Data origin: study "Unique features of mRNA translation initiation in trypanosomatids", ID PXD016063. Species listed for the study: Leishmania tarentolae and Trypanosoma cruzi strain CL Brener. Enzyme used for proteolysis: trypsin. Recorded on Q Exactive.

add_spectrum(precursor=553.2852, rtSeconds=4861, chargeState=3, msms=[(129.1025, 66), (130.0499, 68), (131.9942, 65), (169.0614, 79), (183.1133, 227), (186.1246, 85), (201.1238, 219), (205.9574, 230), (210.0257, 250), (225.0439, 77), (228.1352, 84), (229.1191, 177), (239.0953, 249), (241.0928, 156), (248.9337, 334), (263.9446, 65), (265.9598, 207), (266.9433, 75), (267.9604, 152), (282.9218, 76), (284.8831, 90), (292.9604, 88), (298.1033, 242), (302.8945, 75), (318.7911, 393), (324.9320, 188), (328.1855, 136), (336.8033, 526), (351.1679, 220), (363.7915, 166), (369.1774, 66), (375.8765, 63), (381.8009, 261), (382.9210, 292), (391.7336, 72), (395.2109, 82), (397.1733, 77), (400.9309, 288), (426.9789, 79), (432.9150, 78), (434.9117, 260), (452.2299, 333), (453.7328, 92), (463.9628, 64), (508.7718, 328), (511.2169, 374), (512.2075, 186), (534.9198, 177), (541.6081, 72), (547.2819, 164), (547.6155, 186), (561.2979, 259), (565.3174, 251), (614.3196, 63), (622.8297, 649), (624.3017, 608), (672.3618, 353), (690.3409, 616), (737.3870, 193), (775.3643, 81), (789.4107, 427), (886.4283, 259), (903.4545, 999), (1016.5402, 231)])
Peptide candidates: {"QGEVDLINVEEREK": 0.99}
Modifications: none; Elemental formula: C69H116N20O27; Calculated mass: 1656.8319 Da; Error: +1.1 ppm; Backbone bonds with an ion: 8 of 13; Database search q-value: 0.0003; Protein match: 40S ribosomal protein S12 (Tc00.1047053503395.50, Q4CSL1); Observed mass: 1656.834 Da
Peak identities: 129.1025 (y1-18); 169.0614 (b2-17); 201.1238 (internal EV-28); 228.1352 (internal IN); 229.1191 (internal EV); 298.1033 (b3-17); 328.1855 (internal VDL); 395.2109 (y6^2); 397.1733 (b4-17); 452.2299 (y7^2); 508.7718 (y8^2); 511.2169 (b5-18); 547.2819 (precursor-18^3); 547.6155 (precursor-17^3); 561.2979 (y4); 565.3174 (y9^2); 614.3196 (y10-17^2); 622.8297 (y10^2); 624.3017 (b6-18); 672.3618 (y11^2); 690.3409 (y5); 737.3870 (b7-18); 789.4107 (y6); 886.4283 (y7-17); 903.4545 (y7); 1016.5402 (y8)